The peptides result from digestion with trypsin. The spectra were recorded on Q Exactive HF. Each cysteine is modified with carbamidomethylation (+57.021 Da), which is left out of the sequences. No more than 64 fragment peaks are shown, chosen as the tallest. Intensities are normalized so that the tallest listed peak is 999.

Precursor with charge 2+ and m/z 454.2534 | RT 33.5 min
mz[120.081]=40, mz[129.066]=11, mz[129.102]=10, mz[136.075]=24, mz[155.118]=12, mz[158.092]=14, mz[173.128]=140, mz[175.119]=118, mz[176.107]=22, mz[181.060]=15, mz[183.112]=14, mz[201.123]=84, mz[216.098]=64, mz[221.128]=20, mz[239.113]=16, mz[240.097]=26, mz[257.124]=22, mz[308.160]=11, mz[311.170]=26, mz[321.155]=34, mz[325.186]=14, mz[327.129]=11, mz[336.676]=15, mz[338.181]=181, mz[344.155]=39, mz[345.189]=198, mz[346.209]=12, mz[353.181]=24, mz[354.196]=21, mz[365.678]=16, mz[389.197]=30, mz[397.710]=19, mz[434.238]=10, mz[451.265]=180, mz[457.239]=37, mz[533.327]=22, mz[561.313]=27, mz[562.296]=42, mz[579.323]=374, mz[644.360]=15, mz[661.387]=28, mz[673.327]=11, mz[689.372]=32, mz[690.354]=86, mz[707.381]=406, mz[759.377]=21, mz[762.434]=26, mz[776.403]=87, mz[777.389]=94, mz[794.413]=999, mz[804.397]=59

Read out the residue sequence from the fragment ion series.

The neutral mass calculated from the precursor m/z 454.2534 and charge 2+ is 906.492 Da.

The y series goes from the C-terminus, and its starting value is water plus a proton (19.018):
y1 175.119: +156.101 = R
y2 338.181: +163.062 = Y
y3 451.265: +113.084 = L/I
y4 579.323: +128.058 = Q
y5 707.381: +128.058 = Q
y6 794.413: +87.032 = S
End of the y ladder to MH+: 113.09 = L/I

For the b series, read from the N-terminus and start from a proton (1.007):
b2 201.123: +200.116 = maybe L/I + S, or T + V; order not shown
b4 457.239: +256.116 = tentatively Q + Q
MH+ minus water minus the last b ion: 432.25 = a stretch of undetermined residues

The sequence assigned to this spectrum is ISQQIYR, and its computed mass is 906.492 Da. The ladders do not distinguish L from I.

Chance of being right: 0.99
Ions assigned:
| m/z | ion |
|---|---|
| 136.075 | immonium Y |
| 158.092 | y1-NH3 |
| 173.128 | a2 |
| 175.119 | y1 |
| 183.112 | b2-H2O |
| 201.123 | b2 |
| 216.098 | int. SQ |
| 257.124 | int. QQ |
| 311.170 | b3-H2O |
| 321.155 | y2-NH3 |
| 338.181 | y2 |
| 344.155 | int. SQQ |
| 354.196 | y5++ |
| 389.197 | y6-NH3++ |
| 397.710 | y6++ |
| 434.238 | y3-NH3 |
| 451.265 | y3 |
| 457.239 | b4 |
| 561.313 | y4-H2O |
| 562.296 | y4-NH3 |
| 579.323 | y4 |
| 690.354 | y5-NH3 |
| 707.381 | y5 |
| 776.403 | y6-H2O |
| 777.389 | y6-NH3 |
| 794.413 | y6 |